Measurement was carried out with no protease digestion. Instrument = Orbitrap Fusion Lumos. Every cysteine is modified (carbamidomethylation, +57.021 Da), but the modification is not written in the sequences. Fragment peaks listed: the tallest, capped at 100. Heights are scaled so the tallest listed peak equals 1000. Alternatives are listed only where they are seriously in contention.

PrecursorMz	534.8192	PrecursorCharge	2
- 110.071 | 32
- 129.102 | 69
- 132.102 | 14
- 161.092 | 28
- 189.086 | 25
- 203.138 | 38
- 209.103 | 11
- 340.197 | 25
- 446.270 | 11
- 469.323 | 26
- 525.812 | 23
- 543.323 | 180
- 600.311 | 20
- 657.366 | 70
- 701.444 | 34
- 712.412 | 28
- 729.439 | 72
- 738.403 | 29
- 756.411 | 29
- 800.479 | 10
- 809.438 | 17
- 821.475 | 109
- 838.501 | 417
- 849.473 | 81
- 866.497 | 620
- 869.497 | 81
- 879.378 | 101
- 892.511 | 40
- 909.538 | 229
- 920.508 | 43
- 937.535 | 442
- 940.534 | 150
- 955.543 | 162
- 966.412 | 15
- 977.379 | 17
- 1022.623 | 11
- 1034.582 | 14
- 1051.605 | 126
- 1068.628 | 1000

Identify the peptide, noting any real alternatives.
KAIRPYHAL [99%]

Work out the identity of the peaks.
immonium H = 110.071, y1 = 132.102, y2 = 203.138, y3 = 340.197, b4 = 469.323, precursor-18^2 = 525.812, y5 = 600.311, a6 = 701.444, b6-17 = 712.412, b6 = 729.439, y6 = 756.411, a7 = 838.501, b7-17 = 849.473, b7 = 866.497, y7 = 869.497, a8 = 909.538, b8-17 = 920.508, b8 = 937.535, y8 = 940.534, precursor = 1068.628